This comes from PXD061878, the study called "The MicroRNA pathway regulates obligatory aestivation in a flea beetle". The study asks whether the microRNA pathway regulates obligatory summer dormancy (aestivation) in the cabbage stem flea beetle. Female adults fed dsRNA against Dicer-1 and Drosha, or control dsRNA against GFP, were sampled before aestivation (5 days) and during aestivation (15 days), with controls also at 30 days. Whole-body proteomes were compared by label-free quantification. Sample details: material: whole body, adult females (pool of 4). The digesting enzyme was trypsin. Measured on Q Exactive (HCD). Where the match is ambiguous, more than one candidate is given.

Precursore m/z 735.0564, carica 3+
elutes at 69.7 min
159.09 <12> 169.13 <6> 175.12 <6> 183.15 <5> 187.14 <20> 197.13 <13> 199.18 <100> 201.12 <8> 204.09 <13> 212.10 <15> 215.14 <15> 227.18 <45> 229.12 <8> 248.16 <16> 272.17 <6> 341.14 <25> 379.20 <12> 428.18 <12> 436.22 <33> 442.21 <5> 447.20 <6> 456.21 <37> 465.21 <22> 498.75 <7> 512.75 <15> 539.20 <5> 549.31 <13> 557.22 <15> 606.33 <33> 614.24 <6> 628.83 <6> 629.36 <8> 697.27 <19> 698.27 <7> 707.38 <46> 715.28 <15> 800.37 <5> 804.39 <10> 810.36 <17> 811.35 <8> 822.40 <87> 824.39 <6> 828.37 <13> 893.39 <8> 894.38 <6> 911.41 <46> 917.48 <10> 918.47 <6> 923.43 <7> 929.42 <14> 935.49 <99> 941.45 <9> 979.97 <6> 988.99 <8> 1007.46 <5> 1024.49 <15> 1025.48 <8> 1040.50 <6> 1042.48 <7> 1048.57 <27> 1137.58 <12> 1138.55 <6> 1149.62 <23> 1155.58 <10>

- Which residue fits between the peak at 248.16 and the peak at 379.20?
  The interval measures 131.04 and matches methionine (M), residue mass 131.04.

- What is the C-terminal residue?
  Lysine [K].

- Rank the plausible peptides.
  IIPNESEGTLTIIDTGIGMTK, 99%

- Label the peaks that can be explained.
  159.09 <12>[?] 169.13 <6>[?] 175.12 <6>[?] 183.15 <5>[?] 187.14 <20>[int TL-CO] 197.13 <13>[int TL-H2O] 199.18 <100>[a2] 201.12 <8>[int ID-CO] 204.09 <13>[?] 212.10 <15>[int PN] 215.14 <15>[int TL] 227.18 <45>[b2] 229.12 <8>[int ID] 248.16 <16>[y2] 272.17 <6>[?] 341.14 <25>[int PNE] 379.20 <12>[y3] 428.18 <12>[int PNES] 436.22 <33>[y4] 442.21 <5>[?] 447.20 <6>[?] 456.21 <37>[?] 465.21 <22>[?] 498.75 <7>[?] 512.75 <15>[?] 539.20 <5>[?] 549.31 <13>[y5] 557.22 <15>[int PNESE] 606.33 <33>[y6] 614.24 <6>[?] 628.83 <6>[?] 629.36 <8>[?] 697.27 <19>[?] 698.27 <7>[?] 707.38 <46>[y7] 715.28 <15>[?] 800.37 <5>[?] 804.39 <10>[y8-H2O] 810.36 <17>[?] 811.35 <8>[?] 822.40 <87>[y8] 824.39 <6>[?] 828.37 <13>[?] 893.39 <8>[?] 894.38 <6>[?] 911.41 <46>[?] 917.48 <10>[y9-H2O] 918.47 <6>[y9-NH3] 923.43 <7>[?] 929.42 <14>[?] 935.49 <99>[y9] 941.45 <9>[b9] 979.97 <6>[?] 988.99 <8>[y19^2+] 1007.46 <5>[?] 1024.49 <15>[?] 1025.48 <8>[?] 1040.50 <6>[?] 1042.48 <7>[?] 1048.57 <27>[y10] 1137.58 <12>[b11-H2O] 1138.55 <6>[?] 1149.62 <23>[y11] 1155.58 <10>[b11]

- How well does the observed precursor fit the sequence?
  With a calculated m/z of 735.0557, the error comes to +0.9 ppm.

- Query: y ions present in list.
  y2, y3, y4, y5, y6, y7, y8, y9, y10, y11 and y19.

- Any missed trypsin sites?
  Missed sites: 0.